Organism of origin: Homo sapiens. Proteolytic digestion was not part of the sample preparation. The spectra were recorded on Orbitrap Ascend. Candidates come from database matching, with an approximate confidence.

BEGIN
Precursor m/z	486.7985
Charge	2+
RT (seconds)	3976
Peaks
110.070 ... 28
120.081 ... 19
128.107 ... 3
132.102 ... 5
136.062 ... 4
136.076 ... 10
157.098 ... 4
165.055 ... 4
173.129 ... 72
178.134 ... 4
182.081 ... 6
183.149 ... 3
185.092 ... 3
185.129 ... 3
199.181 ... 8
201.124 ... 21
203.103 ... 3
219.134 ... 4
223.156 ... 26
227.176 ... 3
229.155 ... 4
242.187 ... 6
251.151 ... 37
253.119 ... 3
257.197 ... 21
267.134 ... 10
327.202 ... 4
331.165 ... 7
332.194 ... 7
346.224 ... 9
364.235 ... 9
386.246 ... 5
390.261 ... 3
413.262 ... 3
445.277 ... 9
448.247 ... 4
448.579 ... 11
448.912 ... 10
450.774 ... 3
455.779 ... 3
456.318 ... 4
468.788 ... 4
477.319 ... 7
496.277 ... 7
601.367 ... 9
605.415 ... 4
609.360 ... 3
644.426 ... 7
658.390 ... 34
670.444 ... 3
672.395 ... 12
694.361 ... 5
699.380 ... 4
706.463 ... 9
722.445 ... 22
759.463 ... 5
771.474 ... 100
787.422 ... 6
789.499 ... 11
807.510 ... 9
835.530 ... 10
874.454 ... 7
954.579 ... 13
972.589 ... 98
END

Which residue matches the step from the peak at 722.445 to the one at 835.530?
Delta = 113.085; match: leucine or isoleucine (L/I) (residue mass 113.084).

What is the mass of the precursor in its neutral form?
In daltons, 971.582, from (m/z − 1.00728) × 2.

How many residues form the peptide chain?
A total of 8 residues.

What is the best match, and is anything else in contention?
HLILKTTF (99%)

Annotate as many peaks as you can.
110.07,immonium H
120.08,immonium F
223.16,a2
251.15,b2
267.13,y2
346.22,b3-H2O
364.24,b3
456.32,internal-ILKT
477.32,b4
496.28,y4
605.42,b5
609.36,y5
706.46,b6
722.45,y6
789.50,b7-H2O
807.51,b7
835.53,y7
972.59,precursor